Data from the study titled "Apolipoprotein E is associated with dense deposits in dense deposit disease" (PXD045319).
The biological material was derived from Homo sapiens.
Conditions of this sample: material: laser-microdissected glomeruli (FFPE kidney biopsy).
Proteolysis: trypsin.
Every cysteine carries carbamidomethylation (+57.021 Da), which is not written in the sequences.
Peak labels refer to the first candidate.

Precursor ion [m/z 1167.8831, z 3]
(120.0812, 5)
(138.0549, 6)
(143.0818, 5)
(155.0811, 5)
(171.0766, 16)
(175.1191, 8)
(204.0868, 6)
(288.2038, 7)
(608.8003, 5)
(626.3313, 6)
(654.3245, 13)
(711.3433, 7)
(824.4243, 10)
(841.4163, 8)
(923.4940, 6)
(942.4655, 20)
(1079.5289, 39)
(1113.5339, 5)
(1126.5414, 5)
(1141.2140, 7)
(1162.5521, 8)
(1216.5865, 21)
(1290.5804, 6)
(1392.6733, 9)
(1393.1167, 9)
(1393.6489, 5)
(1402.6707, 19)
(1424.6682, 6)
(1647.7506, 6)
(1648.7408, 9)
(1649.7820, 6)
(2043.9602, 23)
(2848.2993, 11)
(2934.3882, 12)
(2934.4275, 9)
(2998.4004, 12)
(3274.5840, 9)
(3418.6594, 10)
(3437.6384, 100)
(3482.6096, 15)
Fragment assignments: 1079.53 is y8, 1216.59 is y9, 942.47 is y7, 1402.67 is y10, 654.32 is b11-NH3 2+, 3274.58 is y26-CH4SO, 175.12 is y1, 841.42 is y6, 711.34 is b12-H2O 2+, 288.20 is y2, 923.49 is b8, 608.80 is y9 2+, 120.08 is Imm-F, 1113.53 is y26 3+
Best hit: YPIEHGIITNWDDM(ox)EK(fo)IWHHTFYNELR
Probability: 0.35
Neutral mass: 3500.627 Da